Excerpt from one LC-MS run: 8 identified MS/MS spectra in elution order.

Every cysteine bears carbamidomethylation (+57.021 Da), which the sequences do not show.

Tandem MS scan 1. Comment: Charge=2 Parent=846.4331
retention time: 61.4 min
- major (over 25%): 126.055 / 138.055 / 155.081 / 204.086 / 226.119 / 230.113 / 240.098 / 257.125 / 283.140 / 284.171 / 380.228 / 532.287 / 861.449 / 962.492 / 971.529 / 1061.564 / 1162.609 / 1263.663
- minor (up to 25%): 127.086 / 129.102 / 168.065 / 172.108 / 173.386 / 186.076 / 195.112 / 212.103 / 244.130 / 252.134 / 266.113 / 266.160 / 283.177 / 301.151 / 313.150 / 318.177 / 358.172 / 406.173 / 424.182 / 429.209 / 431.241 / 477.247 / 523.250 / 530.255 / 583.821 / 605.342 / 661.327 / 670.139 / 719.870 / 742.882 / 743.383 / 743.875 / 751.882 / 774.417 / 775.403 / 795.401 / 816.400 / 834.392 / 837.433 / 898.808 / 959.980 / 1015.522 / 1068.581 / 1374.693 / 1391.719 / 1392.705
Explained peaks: 284.171 = y2, 431.241 = y3, 532.287 = y4, 661.327 = y5, 774.417 = y6, 861.449 = y7, 962.492 = y8, 1061.564 = y9, 1162.609 = y10, 1263.663 = y11, 1391.719 = y12, 301.151 = b3, 429.209 = b4, 530.255 = b5, 129.102 = y1-H2O, 266.160 = y2-H2O, 1374.693 = y12-NH3, 751.882 = y13-NH3²⁺, 155.081 = b2-H2O, 283.140 = b3-H2O, 837.433 = precursor-H2O²⁺, 212.103 = int TQ-H2O, 230.113 = int TQ, 257.125 = int QQ, 358.172 = int TQQ
Best hit: ATQQTTVTSIETFHK
Match probability: 0.99
Also possible: none

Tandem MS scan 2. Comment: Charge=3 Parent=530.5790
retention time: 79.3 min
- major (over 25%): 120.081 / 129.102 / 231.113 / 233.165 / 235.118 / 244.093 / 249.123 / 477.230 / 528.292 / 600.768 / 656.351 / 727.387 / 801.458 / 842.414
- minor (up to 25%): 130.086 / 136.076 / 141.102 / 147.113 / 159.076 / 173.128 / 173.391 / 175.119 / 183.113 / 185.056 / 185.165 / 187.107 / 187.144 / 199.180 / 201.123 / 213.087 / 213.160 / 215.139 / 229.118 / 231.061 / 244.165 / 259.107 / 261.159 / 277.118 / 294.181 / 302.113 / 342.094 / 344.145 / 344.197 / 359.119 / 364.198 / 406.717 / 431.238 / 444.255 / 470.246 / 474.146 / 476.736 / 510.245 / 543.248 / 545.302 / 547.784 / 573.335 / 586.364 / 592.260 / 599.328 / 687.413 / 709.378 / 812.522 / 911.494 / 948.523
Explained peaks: 147.113 = y1, 294.181 = y2, 431.238 = y3, 528.292 = y4, 599.328 = y5, 656.351 = y6, 727.387 = y7, 364.198 = y7²⁺, 842.414 = y8, 543.248 = y10²⁺, 600.768 = y11²⁺, 277.118 = b2, 129.102 = y1-H2O, 130.086 = y1-NH3, 476.736 = y9-H2O²⁺, 477.230 = y9-NH3²⁺, 592.260 = y11-NH3²⁺, 259.107 = b2-H2O, 249.123 = a2, 201.123 = int ID-CO, 229.118 = int ID, 231.061 = int DD, 233.165 = int FI-CO, 235.118 = int PH, 244.093 = int DQ, 261.159 = int FI, 344.145 = int IDD, 359.119 = int DDQ, 474.146 = int DDQD, 120.081 = imm(F)
Best hit: EFIDDQDAGAPHFK
Match probability: 0.99
Also possible: none

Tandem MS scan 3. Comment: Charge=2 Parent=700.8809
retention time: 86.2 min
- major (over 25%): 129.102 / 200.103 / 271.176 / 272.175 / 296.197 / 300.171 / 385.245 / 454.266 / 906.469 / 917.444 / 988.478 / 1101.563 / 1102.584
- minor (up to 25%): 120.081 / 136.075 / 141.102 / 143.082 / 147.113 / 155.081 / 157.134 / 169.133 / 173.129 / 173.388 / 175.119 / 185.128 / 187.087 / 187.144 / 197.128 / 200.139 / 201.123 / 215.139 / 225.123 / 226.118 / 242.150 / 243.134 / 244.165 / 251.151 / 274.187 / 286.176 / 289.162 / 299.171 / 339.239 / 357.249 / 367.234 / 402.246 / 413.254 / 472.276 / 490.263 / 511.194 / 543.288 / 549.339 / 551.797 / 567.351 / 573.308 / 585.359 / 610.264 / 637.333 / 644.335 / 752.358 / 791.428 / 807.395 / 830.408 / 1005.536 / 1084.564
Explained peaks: 175.119 = y1, 543.288 = y5, 644.335 = y6, 807.395 = y7, 906.469 = y8, 1005.536 = y9, 1102.584 = y10, 551.797 = y10²⁺, 143.082 = b2, 200.103 = b3, 299.171 = b4, 271.176 = a4, 296.197 = int VPV, 136.075 = imm(Y)
Best hit: AAGVPVVYTGPVDR
Match probability: 0.99
Also possible: none

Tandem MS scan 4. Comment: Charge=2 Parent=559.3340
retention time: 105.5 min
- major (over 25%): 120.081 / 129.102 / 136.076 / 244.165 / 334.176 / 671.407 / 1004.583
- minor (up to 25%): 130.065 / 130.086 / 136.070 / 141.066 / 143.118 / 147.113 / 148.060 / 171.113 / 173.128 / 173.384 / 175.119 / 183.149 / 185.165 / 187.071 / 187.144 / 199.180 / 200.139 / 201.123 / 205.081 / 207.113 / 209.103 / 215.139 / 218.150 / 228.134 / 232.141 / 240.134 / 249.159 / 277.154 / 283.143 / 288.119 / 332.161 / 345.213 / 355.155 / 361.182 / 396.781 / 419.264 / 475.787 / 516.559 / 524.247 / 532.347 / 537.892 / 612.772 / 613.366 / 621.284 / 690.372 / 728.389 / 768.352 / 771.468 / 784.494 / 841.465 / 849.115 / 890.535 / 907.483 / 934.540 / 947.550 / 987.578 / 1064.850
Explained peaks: 147.113 = y1, 244.165 = y2, 345.213 = y3, 671.407 = y6, 784.494 = y7, 947.550 = y8, 1004.583 = y9, 171.113 = b2, 334.176 = b3, 129.102 = y1-H2O, 130.086 = y1-NH3, 143.118 = a2, 173.128 = int VT-CO, 200.139 = int LN-CO, 201.123 = int VT, 228.134 = int LN, 249.159 = int YL-CO, 277.154 = int YL, 136.076 = imm(Y)
Best hit: LGYLLNVTPK
Match probability: 0.99
Also possible: none

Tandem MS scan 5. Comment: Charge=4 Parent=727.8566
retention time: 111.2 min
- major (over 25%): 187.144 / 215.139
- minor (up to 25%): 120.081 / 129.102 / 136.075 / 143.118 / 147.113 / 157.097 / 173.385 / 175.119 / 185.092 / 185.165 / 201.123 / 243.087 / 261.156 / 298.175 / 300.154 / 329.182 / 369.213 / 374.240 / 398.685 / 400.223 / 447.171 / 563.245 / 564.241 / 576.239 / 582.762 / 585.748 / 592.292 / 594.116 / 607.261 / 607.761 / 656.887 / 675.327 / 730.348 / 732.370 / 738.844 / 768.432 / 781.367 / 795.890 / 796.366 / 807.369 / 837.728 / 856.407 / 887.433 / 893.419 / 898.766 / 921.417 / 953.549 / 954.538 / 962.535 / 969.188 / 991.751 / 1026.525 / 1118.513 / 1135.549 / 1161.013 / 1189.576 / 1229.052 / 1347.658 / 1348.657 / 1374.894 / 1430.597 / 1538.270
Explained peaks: 147.113 = y1, 261.156 = y2, 374.240 = y3, 768.432 = y7, 1026.525 = y9, 1189.576 = y10, 1347.658 = y12, 738.844 = y13²⁺, 887.433 = y16²⁺, 898.766 = y26³⁺, 215.139 = b2, 329.182 = b3, 400.223 = b4, 1135.549 = b12, 129.102 = y1-H2O, 730.348 = y13-NH3²⁺, 1118.513 = b12-NH3, 187.144 = a2, 157.097 = int PS-CO, 185.092 = int PS, 201.123 = int SI, 298.175 = int PSI, 300.154 = int LAD, 369.213 = int APSI, 136.075 = imm(Y), 1348.657 = y12 iso1
Best hit: TLNALADHGNGAPSIEGTYEESHAVINK
Match probability: 0.90
Also possible: none

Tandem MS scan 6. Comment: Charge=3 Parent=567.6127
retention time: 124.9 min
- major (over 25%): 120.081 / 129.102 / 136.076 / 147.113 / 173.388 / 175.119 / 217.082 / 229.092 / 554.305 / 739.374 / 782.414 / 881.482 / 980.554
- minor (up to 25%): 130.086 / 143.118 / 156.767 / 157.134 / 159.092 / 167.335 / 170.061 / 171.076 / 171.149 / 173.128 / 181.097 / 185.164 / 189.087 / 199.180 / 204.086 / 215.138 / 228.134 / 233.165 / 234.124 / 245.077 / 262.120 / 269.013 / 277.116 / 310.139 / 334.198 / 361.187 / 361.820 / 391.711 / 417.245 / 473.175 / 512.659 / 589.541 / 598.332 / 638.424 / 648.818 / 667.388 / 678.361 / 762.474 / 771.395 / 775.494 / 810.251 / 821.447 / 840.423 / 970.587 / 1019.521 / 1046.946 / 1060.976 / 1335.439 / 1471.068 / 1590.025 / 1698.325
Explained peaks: 175.119 = y1, 417.245 = y3, 554.305 = y4, 667.388 = y5, 334.198 = y5²⁺, 782.414 = y6, 391.711 = y6²⁺, 881.482 = y7, 980.554 = y8, 678.361 = y11²⁺, 217.082 = b2, 189.087 = a2, 361.187 = int NFV, 120.081 = imm(F)
Best hit: TDENNFVVDLHLER
Match probability: 0.99
Also possible: none

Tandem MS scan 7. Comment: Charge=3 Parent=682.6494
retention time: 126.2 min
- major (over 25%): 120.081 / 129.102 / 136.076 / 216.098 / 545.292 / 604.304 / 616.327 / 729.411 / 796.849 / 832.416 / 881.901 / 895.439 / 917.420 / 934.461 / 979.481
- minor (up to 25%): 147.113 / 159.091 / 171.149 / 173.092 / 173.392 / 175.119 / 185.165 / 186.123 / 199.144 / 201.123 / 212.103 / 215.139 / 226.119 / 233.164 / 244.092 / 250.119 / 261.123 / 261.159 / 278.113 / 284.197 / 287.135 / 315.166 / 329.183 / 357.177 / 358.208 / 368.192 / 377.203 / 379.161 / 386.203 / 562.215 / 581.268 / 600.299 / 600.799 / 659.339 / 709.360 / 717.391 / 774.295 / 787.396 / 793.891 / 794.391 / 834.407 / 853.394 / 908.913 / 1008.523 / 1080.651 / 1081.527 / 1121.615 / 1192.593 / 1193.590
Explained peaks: 147.113 = y1, 377.203 = y3, 545.292 = y5, 616.327 = y6, 729.411 = y7, 278.113 = b2, 379.161 = b3, 129.102 = y1-H2O, 250.119 = a2, 562.215 = int PYEGD, 120.081 = imm(F), 136.076 = imm(Y)
Best hit: NYTPYEGDETFLAPATEK
Match probability: 0.90
Also possible: none

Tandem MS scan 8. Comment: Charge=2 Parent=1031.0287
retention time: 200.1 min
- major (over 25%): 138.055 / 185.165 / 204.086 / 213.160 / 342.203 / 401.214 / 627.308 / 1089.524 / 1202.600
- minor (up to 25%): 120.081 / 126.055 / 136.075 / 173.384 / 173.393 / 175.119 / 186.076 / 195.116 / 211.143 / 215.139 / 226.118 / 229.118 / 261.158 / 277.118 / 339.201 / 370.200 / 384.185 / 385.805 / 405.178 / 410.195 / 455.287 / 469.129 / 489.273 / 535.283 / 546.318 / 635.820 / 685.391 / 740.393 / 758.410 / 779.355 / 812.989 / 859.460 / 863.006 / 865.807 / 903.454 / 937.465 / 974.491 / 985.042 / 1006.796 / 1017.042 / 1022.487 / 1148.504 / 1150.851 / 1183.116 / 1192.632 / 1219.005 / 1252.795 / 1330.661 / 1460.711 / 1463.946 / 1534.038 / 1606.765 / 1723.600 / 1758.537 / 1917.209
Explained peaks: 175.119 = y1, 401.214 = y3, 974.491 = y8, 1089.524 = y9, 1202.600 = y10, 1330.661 = y11, 1606.765 = y13, 213.160 = b2, 342.203 = b3, 455.287 = b4, 859.460 = b7, 384.185 = y3-NH3, 185.165 = a2, 405.178 = int FEQ, 489.273 = int VELF, 120.081 = imm(F), 136.075 = imm(Y)
Best hit: IVELFEQIDEYIPAPER
Match probability: 0.99
Also possible: none

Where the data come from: Sample details: organism: human gut microbiota; material: fecal microbes (stool). The digest was prepared with trypsin. How were the spectra acquired? On Orbitrap Fusion, using HCD.